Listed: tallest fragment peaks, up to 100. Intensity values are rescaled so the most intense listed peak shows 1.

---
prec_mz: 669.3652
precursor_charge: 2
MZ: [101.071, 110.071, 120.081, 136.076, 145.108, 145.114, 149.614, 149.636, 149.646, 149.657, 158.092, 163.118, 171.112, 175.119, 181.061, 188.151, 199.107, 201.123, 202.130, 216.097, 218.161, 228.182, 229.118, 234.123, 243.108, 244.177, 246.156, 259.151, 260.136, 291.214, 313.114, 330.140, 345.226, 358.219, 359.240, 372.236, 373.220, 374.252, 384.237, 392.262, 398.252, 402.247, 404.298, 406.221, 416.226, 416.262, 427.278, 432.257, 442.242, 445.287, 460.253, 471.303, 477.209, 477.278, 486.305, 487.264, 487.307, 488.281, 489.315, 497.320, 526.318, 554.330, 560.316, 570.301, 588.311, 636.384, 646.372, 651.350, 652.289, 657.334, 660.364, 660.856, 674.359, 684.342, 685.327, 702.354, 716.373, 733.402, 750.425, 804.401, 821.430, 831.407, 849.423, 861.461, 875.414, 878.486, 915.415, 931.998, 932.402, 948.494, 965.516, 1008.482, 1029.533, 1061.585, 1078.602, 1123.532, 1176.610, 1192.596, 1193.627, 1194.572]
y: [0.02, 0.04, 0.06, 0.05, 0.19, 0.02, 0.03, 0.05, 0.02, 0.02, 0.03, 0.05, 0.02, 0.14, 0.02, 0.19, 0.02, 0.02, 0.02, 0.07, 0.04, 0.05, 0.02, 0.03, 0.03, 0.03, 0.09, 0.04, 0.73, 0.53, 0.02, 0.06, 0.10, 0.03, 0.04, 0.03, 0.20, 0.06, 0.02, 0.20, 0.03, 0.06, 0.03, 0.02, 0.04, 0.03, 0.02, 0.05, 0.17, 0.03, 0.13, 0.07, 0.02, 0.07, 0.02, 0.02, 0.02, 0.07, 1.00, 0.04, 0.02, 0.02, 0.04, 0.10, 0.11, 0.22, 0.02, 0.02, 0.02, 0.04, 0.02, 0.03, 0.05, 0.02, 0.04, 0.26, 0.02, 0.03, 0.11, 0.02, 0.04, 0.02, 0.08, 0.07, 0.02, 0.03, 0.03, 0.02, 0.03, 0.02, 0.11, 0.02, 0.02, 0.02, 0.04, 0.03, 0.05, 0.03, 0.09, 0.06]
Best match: (itraq4)-DISQNFPTK(itraq4)
Match probability: 0.99
Modifications: an iTRAQ 4-plex tag on the N-terminus and an iTRAQ 4-plex tag on K9
Calculated monoisotopic mass: 1336.7231 Da
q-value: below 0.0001
Protein's organism: Mus musculus
Annotated peaks: {"101.07": "Q immonium", "120.08": "F immonium", "145.11": "cleaved tag", "171.11": "int PT-CO", "199.11": "int PT", "201.12": "int IS", "216.10": "int SQ", "243.11": "int QN", "260.14": "b1", "291.21": "y1", "330.14": "int SQN", "345.23": "a2", "373.22": "b2", "374.25": "y2-H2O", "392.26": "y2", "432.26": "a3", "442.24": "b3-H2O", "460.25": "b3", "471.30": "y3-H2O", "477.21": "int SQNF", "489.32": "y3", "560.32": "a4", "570.30": "b4-H2O", "588.31": "b4", "636.38": "y4", "660.36": "p-H2O²⁺", "660.86": "p-NH3²⁺", "674.36": "a5", "684.34": "b5-H2O", "685.33": "b5-NH3", "702.35": "b5", "733.40": "y5-NH3", "750.43": "y5", "821.43": "a6", "831.41": "b6-H2O", "849.42": "b6", "861.46": "y6-NH3", "878.49": "y6", "948.49": "y7-NH3", "965.52": "y7", "1078.60": "y8"}

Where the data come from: Organism(s): Mus musculus. Sample details: material: sperm; itraq mix: Cmtm4 knockout and wild type. The protease used was trypsin. Instrument of acquisition: Q Exactive.